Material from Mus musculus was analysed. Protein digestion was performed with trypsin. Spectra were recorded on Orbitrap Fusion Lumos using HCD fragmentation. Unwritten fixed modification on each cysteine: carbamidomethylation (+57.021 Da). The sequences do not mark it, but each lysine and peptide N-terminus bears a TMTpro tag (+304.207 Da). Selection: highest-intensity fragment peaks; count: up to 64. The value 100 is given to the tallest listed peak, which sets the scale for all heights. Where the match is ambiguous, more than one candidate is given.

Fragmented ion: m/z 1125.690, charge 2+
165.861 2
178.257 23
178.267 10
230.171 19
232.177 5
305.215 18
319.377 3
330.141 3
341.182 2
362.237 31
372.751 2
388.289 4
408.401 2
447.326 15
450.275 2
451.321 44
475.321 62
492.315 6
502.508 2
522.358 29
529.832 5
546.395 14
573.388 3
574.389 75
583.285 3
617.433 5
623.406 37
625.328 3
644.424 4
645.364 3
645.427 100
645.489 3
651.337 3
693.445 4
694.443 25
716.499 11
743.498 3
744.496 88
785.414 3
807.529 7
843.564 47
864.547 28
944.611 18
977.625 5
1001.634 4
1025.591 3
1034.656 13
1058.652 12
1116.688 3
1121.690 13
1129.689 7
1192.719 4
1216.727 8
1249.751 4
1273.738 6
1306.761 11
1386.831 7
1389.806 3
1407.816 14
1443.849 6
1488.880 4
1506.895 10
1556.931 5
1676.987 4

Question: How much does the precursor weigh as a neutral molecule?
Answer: First m/z − 1.00728, then × 2: 2249.365 Da.

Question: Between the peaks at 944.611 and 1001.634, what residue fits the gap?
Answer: The gap comes to 57.023. The residue that fits is glycine (G), residue mass 57.021.

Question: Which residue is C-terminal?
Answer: Lysine [K].

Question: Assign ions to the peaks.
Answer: 451.32: y1, 522.36: y2, 623.41: y3, 694.44: y4, 807.53: y5, 864.55: y6, 977.63: y7, 1034.66: y8, 1121.69: y9, 1192.72: y10, 1249.75: y11, 1306.76: y12, 1407.82: y13, 1506.90: y14, 1676.99: y16, 362.24: b1, 475.32: b2, 574.39: b3, 645.43: b4, 744.50: b5, 843.56: b6, 944.61: b7, 1001.63: b8, 1058.65: b9, 1129.69: b10, 1216.73: b11, 1273.74: b12, 1386.83: b13, 1443.85: b14, 1556.93: b15, 1389.81: y13-H2O, 1488.88: y14-H2O, 447.33: a2, 546.40: a3, 617.43: a4, 716.50: a5, 1116.69: parent-H2O++, 305.22: intact tag

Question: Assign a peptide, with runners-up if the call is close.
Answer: GLVAVVTGGASGLGLATAK
Estimated probability: 99%
Alternative assignments: none

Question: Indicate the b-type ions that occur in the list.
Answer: b1, b2, b3, b4, b5, b6, b7, b8, b9, b10, b11, b12, b13, b14 and b15.

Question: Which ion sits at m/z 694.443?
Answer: m/z 694.443 is assigned as y4, that is, the last 4 residues (ATAK), charge 1+.